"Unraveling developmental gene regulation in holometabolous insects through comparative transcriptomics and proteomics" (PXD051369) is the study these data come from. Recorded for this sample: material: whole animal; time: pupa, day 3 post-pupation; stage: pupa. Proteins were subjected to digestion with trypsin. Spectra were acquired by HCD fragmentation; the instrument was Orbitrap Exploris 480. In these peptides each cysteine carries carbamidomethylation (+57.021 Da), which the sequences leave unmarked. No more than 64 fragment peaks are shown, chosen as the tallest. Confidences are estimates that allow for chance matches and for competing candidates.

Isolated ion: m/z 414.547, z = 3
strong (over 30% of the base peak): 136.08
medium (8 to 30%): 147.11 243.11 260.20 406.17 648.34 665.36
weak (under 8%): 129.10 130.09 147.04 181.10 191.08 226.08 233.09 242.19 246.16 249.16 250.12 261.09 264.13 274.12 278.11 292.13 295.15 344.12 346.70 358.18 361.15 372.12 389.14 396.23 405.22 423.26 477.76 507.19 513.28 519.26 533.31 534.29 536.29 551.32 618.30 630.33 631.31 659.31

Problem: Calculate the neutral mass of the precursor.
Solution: The expression (m/z − 1.00728) × 3 evaluates to 1240.619 Da.

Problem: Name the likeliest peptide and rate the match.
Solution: ESAYVRPYTR
Conf.: 0.98

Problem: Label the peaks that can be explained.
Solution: y4 at 536.29, y5++ at 346.70, y6++ at 396.23, y7++ at 477.76, y8++ at 513.28, y4-NH3 at 519.26, Imm-Y at 136.08

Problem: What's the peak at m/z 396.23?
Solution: m/z 396.23 corresponds to y6++, i.e. the last 6 residues (VRPYTR), charge 2+.

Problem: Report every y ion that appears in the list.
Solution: y4, y5, y6, y7 and y8.

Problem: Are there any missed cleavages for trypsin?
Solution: The peptide contains none.